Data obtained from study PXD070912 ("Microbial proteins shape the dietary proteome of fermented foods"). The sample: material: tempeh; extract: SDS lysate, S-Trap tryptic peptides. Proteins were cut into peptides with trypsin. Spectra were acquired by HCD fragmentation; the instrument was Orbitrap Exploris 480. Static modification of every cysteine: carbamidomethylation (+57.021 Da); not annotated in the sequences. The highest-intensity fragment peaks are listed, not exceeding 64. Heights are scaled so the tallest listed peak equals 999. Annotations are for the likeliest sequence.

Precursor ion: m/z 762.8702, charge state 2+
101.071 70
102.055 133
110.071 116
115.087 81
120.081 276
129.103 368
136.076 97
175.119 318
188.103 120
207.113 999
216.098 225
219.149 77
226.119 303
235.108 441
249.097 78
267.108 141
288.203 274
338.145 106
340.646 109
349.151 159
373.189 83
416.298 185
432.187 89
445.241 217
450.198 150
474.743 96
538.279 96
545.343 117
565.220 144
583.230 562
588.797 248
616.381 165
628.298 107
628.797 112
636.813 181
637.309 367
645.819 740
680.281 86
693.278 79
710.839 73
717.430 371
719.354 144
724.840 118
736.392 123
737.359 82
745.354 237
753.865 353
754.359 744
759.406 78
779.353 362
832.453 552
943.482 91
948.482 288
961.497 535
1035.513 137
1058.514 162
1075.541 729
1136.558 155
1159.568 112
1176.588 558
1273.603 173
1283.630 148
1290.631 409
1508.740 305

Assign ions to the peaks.
175.12 = y1 +R, 288.20 = y2 +L, 416.30 = y3 +K, 545.34 = y4 +E, 616.38 = y5 +A, 717.43 = y6 +T, 832.45 = y7 +D, 961.50 = y8 +E, 1075.54 = y9 +N, 538.28 = y9++, 1176.59 = y10 +T, 588.80 = y10++, 1290.63 = y11 +N, 645.82 = y11++, 719.35 = y12++ +F, 235.11 = b2 +SF, 349.15 = b3 +N, 450.20 = b4 +T, 693.28 = b6 +NE, 943.48 = y8-H2O, 1058.51 = y9-NH3, 1159.57 = y10-NH3, 1273.60 = y11-NH3, 636.81 = y11-H2O++, 637.31 = y11-NH3++, 710.84 = y12-NH3++, 432.19 = b4-H2O, 207.11 = a2, 753.87 = precursor-H2O++, 754.36 = precursor-NH3++, 188.10 = internal-NT-CO, 216.10 = internal-NT, 102.06 = Imm-E, 120.08 = Imm-F

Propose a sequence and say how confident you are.
SFNTNEDTAEKLR
Estimated confidence: firm

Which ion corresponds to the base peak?
m/z 207.113 = a2; the first 2 residues (SF), charge 1+, minus CO.

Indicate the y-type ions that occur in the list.
y1, y2, y3, y4, y5, y6, y7, y8, y9, y10, y11 and y12.

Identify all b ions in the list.
b2, b3, b4 and b6.

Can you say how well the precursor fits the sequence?
+2.8 ppm, based on a calculated m/z of 762.8681.